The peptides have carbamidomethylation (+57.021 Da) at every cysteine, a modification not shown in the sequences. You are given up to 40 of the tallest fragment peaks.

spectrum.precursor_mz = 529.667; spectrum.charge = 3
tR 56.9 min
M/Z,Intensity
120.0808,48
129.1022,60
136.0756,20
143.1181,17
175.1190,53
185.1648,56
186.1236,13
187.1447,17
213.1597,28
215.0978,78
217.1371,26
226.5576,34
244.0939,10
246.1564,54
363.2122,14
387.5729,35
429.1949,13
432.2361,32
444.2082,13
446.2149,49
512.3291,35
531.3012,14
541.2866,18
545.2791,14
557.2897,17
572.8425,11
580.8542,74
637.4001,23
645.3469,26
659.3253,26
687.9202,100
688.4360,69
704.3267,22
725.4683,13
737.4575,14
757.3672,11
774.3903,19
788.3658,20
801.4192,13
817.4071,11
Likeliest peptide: LVTIHAARPGILIGR
Reliability: 0.99
Modified residues: none; Elemental formula: C72H127N23O17; Matched intensity: 33%; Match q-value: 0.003; Source protein: Small ribosomal subunit protein uS3 (rpsC, H9UD91); Observed mass: 1585.979 Da; Specificity: one end was not made by the enzyme
Fragment assignments: 687.9202 is y13++, 580.8542 is y11++, 185.1648 is a2, 175.1190 is y1, 512.3291 is y10++, 213.1597 is b2, 637.4001 is y12++, 737.4575 is y14++, 725.4683 is y7

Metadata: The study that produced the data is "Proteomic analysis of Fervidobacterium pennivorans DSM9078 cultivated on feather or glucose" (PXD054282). The sample was sourced from Fervidobacterium pennivorans DSM 9078. Recorded for this sample: strain: DSM 9078; genome: CP003260. For digestion, trypsin was used. Measurements were performed with Orbitrap Exploris 480 as the instrument.